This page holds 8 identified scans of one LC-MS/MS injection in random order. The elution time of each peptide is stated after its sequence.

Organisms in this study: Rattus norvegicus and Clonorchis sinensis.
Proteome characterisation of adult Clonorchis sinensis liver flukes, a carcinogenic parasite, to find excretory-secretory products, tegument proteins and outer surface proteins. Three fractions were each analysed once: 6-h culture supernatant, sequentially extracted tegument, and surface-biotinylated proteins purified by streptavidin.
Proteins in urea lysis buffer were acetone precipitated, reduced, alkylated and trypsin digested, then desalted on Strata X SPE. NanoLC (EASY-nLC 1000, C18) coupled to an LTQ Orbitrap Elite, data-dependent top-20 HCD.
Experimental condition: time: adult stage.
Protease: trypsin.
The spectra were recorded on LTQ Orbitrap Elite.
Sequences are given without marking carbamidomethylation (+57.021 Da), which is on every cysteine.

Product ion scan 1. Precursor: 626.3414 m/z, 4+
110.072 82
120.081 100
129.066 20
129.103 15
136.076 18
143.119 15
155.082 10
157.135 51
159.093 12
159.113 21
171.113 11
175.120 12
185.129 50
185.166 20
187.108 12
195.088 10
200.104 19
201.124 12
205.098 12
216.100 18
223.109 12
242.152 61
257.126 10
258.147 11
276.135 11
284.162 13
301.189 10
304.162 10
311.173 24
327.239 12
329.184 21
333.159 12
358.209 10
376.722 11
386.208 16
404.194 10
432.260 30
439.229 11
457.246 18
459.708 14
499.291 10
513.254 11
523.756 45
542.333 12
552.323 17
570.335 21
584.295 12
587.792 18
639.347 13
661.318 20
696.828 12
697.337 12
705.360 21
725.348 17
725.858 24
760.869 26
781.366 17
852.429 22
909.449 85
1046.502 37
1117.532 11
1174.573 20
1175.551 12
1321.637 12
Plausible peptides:
#1 LAGLSGALSVIAGAFGAHGFSADREK, 0.98
Fragment matches: 432.26 (y3), 705.36 (y6), 852.43 (y7), 909.45 (y8), 1046.50 (y9), 523.76 (y9++), 1117.53 (y10), 1174.57 (y11), 587.79 (y11++), 1321.64 (y12), 661.32 (y12++), 696.83 (y13++), 725.35 (y14++), 760.87 (y15++), 185.13 (b2), 242.15 (b3), 499.29 (b6), 570.34 (b7), 129.10 (y1-H2O), 258.15 (y2-H2O), 552.32 (b7-H2O), 157.14 (a2), 542.33 (a7), 129.07 (internal-AG), 143.12 (internal-GL-CO), 159.11 (internal-SV-CO), 171.11 (internal-GL), 187.11 (internal-SV), 195.09 (internal-HG), 200.10 (internal-AGA), 201.12 (internal-LS), 205.10 (internal-FG), 216.10 (internal-SGA), 276.14 (internal-GAF), 329.18 (internal-AGLS), 333.16 (internal-GAFG), 110.07 (immonium H), 120.08 (immonium F)
RT: 49.3 min

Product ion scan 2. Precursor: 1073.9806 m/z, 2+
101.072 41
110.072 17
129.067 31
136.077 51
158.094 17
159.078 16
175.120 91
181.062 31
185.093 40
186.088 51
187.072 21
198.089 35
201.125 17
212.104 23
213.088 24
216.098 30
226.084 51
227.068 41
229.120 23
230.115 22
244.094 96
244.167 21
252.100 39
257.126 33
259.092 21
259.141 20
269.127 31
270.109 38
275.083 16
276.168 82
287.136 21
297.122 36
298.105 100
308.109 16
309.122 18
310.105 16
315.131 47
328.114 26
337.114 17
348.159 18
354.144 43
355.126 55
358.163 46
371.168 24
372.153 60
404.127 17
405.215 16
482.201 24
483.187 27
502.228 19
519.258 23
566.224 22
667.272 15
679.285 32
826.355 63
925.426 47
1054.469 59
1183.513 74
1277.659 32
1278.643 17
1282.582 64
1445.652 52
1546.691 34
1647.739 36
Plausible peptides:
#1 QDAGQTTYVEEVFCNETR, 0.99
Fragment matches: 175.12 (y1), 276.17 (y2), 405.22 (y3), 519.26 (y4), 679.29 (y5), 826.36 (y6), 925.43 (y7), 1054.47 (y8), 1183.51 (y9), 1282.58 (y10), 1445.65 (y11), 1546.69 (y12), 1647.74 (y13), 244.09 (b2), 315.13 (b3), 372.15 (b4), 158.09 (y1-NH3), 259.14 (y2-NH3), 502.23 (y4-NH3), 226.08 (b2-H2O), 227.07 (b2-NH3), 297.12 (b3-H2O), 298.11 (b3-NH3), 354.14 (b4-H2O), 355.13 (b4-NH3), 482.20 (b5-H2O), 483.19 (b5-NH3), 101.07 (a1), 216.10 (a2), 287.14 (a3), 129.07 (internal-AG), 159.08 (internal-DA-CO), 186.09 (internal-GQ), 187.07 (internal-DA), 201.13 (internal-VE-CO), 212.10 (internal-QT-H2O), 229.12 (internal-VE), 230.12 (internal-QT), 257.13 (internal-AGQ), 259.09 (internal-EE), 275.08 (internal-CN), 308.11 (internal-FC), 358.16 (internal-VEE), 404.13 (internal-CNE), 136.08 (immonium Y)
RT: 30.8 min

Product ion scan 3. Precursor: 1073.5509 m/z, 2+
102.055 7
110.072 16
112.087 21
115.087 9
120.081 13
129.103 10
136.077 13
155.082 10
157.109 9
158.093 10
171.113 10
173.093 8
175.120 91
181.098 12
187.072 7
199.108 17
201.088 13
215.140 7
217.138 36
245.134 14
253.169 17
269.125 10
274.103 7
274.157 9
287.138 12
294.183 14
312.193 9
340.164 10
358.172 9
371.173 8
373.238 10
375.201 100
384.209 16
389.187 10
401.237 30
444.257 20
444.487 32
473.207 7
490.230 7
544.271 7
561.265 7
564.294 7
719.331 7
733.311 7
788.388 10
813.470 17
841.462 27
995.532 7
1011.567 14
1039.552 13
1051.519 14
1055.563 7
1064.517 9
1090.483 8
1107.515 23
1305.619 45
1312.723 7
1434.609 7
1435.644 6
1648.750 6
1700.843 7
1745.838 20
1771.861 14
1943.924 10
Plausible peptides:
#1 MLRPTIEPTPGFSASADAER, 0.99
Fragment matches: 175.12 (y1), 375.20 (y3), 490.23 (y4), 561.27 (y5), 719.33 (y7), 1107.52 (y11), 1305.62 (y13), 1745.84 (y17), 245.13 (b2), 401.24 (b3), 841.46 (b7), 1039.55 (b9), 1771.86 (b17), 157.11 (y1-H2O), 158.09 (y1-NH3), 287.14 (y2-NH3), 358.17 (y3-NH3), 473.21 (y4-NH3), 1090.48 (y11-NH3), 384.21 (b3-NH3), 217.14 (a2), 373.24 (a3), 813.47 (a7), 1011.57 (a9), 1064.52 (precursor-H2O++), 155.08 (internal-PG), 171.11 (internal-PT-CO), 173.09 (internal-AE-CO), 181.10 (internal-PT-H2O), 187.07 (internal-AD), 199.11 (internal-PT), 201.09 (internal-AE), 215.14 (internal-TI), 274.10 (internal-SAD), 294.18 (internal-PTI-H2O), 312.19 (internal-PTI), 102.06 (immonium E), 112.09 (immonium R-NH3), 120.08 (immonium F)
RT: 19.2 min

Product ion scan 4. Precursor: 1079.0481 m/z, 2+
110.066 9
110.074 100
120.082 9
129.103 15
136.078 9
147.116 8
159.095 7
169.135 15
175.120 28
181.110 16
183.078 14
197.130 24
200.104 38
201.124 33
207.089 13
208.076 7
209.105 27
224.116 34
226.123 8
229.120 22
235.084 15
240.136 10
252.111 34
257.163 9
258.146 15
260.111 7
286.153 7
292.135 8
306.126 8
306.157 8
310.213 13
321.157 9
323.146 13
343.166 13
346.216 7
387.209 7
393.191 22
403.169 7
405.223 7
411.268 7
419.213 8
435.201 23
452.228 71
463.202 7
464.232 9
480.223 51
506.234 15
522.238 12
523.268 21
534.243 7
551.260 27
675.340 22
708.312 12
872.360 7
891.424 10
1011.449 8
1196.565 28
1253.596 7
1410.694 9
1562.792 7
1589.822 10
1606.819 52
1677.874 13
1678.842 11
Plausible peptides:
#1 DINHAPVLTPAHSEWWQR, 0.99
Fragment matches: 175.12 (y1), 675.34 (y4), 891.42 (y6), 1196.57 (y9), 1410.69 (y11), 1606.82 (y13), 1677.87 (y14), 229.12 (b2), 343.17 (b3), 480.22 (b4), 551.26 (b5), 286.15 (y2-NH3), 1011.45 (y7-NH3), 463.20 (b4-NH3), 201.12 (a2), 452.23 (a4), 523.27 (a5), 306.16 (internal-HAP), 310.21 (internal-PVL), 323.15 (internal-NHA), 393.19 (internal-PAHS), 522.24 (internal-PAHSE), 708.31 (internal-PAHSEW), 110.07 (immonium H), 159.10 (immonium W)
RT: 22.9 min

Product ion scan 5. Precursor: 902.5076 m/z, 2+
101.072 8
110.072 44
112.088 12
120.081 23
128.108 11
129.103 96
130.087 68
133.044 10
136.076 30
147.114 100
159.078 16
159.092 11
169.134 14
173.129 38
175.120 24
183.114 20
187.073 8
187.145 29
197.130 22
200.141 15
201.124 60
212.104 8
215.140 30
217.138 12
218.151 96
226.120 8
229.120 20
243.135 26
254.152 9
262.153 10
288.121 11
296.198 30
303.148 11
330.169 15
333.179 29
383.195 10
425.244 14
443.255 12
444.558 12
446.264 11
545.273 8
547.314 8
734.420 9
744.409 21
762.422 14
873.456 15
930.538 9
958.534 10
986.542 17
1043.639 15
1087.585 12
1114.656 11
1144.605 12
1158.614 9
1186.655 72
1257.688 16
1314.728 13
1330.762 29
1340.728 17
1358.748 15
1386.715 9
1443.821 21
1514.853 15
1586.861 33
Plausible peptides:
#1 VTLEYRPVIDATLDAK, 0.99
Fragment matches: 147.11 (y1), 218.15 (y2), 333.18 (y3), 446.26 (y4), 547.31 (y5), 201.12 (b2), 443.26 (b4), 762.42 (b6), 958.53 (b8), 1186.66 (b10), 1257.69 (b11), 1358.75 (b12), 1586.86 (b14), 129.10 (y1-H2O), 130.09 (y1-NH3), 200.14 (y2-H2O), 183.11 (b2-H2O), 296.20 (b3-H2O), 425.24 (b4-H2O), 744.41 (b6-H2O), 1340.73 (b12-H2O), 173.13 (a2), 734.42 (a6), 159.08 (internal-DA-CO), 169.13 (internal-PV-CO), 187.07 (internal-DA), 187.15 (internal-TL-CO), 197.13 (internal-PV), 215.14 (internal-TL), 229.12 (internal-ID), 243.14 (internal-LE), 288.12 (internal-DAT), 330.17 (internal-TLD), 112.09 (immonium R-NH3), 136.08 (immonium Y)
RT: 26.8 min

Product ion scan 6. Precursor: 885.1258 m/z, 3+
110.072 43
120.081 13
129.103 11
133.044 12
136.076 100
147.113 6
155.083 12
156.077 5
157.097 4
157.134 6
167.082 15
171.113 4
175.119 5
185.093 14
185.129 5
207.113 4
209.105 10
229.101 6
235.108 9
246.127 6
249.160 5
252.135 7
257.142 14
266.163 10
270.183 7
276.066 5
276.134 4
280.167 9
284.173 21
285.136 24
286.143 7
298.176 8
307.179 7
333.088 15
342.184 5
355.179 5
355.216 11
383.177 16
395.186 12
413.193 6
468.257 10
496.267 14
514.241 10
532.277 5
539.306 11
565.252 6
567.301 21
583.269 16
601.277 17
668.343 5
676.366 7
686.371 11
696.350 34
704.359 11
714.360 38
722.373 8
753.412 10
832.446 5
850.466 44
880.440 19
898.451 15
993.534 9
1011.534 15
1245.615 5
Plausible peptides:
#1 HFQTSIPSIYAIGDCIPGPMLAHK, 0.99
Fragment matches: 147.11 (y1), 284.17 (y2), 355.22 (y3), 753.41 (y7), 850.47 (y8), 285.14 (b2), 413.19 (b3), 514.24 (b4), 601.28 (b5), 714.36 (b6), 898.45 (b8), 1011.53 (b9), 129.10 (y1-H2O), 266.16 (y2-H2O), 395.19 (b3-H2O), 583.27 (b5-H2O), 696.35 (b6-H2O), 880.44 (b8-H2O), 993.53 (b9-H2O), 257.14 (a2), 155.08 (internal-PG), 157.10 (internal-PS-CO), 157.13 (internal-AI-CO), 167.08 (internal-PS-H2O), 171.11 (internal-IG), 185.09 (internal-PS), 185.13 (internal-AI), 207.11 (internal-YA-CO), 209.11 (internal-AH), 229.10 (internal-PM), 235.11 (internal-YA), 252.14 (internal-PGP), 276.07 (internal-DC), 276.13 (internal-FQ), 280.17 (internal-SIP-H2O), 286.14 (internal-IGD), 298.18 (internal-SIP), 333.09 (internal-GDC), 342.18 (internal-PML), 383.18 (internal-PGPM), 532.28 (internal-PSIYA), 567.30 (internal-PGPMLA), 110.07 (immonium H), 120.08 (immonium F), 133.04 (immonium C(cam)), 136.08 (immonium Y)
RT: 36.7 min

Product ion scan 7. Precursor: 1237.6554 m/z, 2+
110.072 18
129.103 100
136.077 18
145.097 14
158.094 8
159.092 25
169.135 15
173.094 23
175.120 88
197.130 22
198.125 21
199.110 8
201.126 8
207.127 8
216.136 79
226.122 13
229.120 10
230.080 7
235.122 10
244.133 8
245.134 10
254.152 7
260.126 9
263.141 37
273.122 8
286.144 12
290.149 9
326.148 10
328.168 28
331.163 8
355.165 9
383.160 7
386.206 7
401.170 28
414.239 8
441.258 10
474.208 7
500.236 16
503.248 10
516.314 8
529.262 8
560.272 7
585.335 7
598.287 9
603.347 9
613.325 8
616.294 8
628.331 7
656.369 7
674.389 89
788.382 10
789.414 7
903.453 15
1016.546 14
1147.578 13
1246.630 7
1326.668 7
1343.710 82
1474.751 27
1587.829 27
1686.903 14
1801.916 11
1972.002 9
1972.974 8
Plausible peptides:
#1 TASKDGLDVLMPVMINDASLLDR, 0.99
Fragment matches: 175.12 (y1), 290.15 (y2), 516.31 (y4), 603.35 (y5), 674.39 (y6), 789.41 (y7), 903.45 (y8), 1016.55 (y9), 1147.58 (y10), 1246.63 (y11), 1343.71 (y12), 1474.75 (y13), 1587.83 (y14), 1686.90 (y15), 1801.92 (y16), 1972.00 (y18), 173.09 (b2), 260.13 (b3), 503.25 (b5), 560.27 (b6), 788.38 (b8), 158.09 (y1-NH3), 273.12 (y2-NH3), 386.21 (y3-NH3), 585.34 (y5-H2O), 656.37 (y6-H2O), 1326.67 (y12-NH3), 145.10 (a2), 169.14 (internal-PV-CO), 197.13 (internal-PV), 198.13 (internal-SK-H2O), 201.13 (internal-SL), 216.14 (internal-SK), 229.12 (internal-LD), 230.08 (internal-ND), 244.13 (internal-KD), 245.13 (internal-LM), 286.14 (internal-DGL), 328.17 (internal-MPV), 331.16 (internal-SKD), 401.17 (internal-DGLD), 414.24 (internal-KDGL), 441.26 (internal-VLMP), 474.21 (internal-MIND)
RT: 48.3 min

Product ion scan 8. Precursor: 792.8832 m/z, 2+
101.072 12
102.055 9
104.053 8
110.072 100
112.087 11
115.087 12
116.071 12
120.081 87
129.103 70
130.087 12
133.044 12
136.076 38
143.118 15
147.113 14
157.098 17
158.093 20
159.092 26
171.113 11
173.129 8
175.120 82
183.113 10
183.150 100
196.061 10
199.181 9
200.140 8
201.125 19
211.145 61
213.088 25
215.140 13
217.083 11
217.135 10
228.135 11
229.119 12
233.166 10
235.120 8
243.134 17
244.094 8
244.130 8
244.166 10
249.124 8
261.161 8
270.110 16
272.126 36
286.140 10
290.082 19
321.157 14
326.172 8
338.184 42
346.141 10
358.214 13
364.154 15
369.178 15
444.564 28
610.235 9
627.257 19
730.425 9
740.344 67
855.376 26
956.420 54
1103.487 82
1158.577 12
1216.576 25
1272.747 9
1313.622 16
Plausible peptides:
#1 VGDPLFTDICEYR, 0.99
Fragment matches: 175.12 (y1), 338.18 (y2), 627.26 (y4), 740.34 (y5), 855.38 (y6), 956.42 (y7), 1103.49 (y8), 1216.58 (y9), 1313.62 (y10), 157.10 (b2), 272.13 (b3), 369.18 (b4), 158.09 (y1-NH3), 321.16 (y2-NH3), 610.24 (y4-NH3), 129.10 (a2), 244.13 (a3), 183.15 (internal-PL-CO), 201.13 (internal-DI-CO), 211.15 (internal-PL), 213.09 (internal-DP), 217.08 (internal-TD), 229.12 (internal-DI), 233.17 (internal-LF-CO), 249.12 (internal-FT), 261.16 (internal-LF), 270.11 (internal-GDP), 290.08 (internal-CE), 326.17 (internal-DPL), 346.14 (internal-FTD-H2O), 358.21 (internal-PLF), 364.15 (internal-FTD), 102.06 (immonium E), 112.09 (immonium R-NH3), 120.08 (immonium F), 133.04 (immonium C(cam)), 136.08 (immonium Y)
RT: 32.8 min